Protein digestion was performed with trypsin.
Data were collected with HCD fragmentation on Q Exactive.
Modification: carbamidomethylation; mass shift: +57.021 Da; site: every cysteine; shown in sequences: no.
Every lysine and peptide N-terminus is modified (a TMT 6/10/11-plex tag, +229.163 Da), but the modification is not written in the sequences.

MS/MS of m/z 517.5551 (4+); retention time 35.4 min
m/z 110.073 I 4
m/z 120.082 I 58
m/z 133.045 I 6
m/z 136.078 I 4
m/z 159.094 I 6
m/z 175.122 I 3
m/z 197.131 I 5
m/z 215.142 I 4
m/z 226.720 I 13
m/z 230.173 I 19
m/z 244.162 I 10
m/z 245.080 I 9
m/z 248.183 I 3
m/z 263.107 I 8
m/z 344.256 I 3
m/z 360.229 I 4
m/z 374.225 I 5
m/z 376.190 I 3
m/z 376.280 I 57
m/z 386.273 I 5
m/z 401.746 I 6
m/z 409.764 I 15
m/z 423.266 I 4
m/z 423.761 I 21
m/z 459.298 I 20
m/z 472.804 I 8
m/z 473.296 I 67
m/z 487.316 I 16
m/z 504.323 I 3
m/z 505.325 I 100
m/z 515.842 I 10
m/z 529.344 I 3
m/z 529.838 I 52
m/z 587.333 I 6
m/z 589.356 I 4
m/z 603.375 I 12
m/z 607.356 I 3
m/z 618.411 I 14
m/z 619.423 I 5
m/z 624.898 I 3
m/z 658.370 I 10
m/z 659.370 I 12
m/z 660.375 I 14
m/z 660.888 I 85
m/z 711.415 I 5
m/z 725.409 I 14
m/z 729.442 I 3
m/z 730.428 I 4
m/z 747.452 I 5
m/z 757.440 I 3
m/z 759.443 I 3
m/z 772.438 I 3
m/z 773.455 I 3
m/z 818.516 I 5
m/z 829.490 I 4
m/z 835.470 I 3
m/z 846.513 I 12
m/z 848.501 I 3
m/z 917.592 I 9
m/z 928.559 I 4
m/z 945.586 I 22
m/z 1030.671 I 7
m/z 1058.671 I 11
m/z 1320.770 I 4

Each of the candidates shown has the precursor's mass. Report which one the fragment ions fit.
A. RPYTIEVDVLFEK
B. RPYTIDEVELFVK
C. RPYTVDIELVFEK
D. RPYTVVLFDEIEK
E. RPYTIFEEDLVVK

D, that is, RPYTVVLFDEIEK. Matches among the b and y ions: 8 for A, 7 for B, 10 for C, 17 for D and 8 for E.

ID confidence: confident
Fragment ions:
120.082	immonium F
136.078	immonium Y
230.173	tag ion
244.162	y2-H2O²⁺
245.080	DE internal
263.107	FD internal
360.229	VLF internal
374.225	b4²⁺
376.190	LFD internal
376.280	y1
386.273	b1
423.761	b5²⁺
459.298	VVLF internal
473.296	b6²⁺
487.316	y2-H2O
505.325	y2
529.838	b7²⁺
603.375	b8²⁺
618.411	y3
619.423	y3+i
660.888	b9²⁺
711.415	y10²⁺
725.409	b10²⁺
729.442	y4-H2O
747.452	b4
818.516	a5
829.490	b5-NH3
846.513	b5
917.592	a6
928.559	b6-NH3
945.586	b6
1030.671	a7
1058.671	b7
1320.770	b9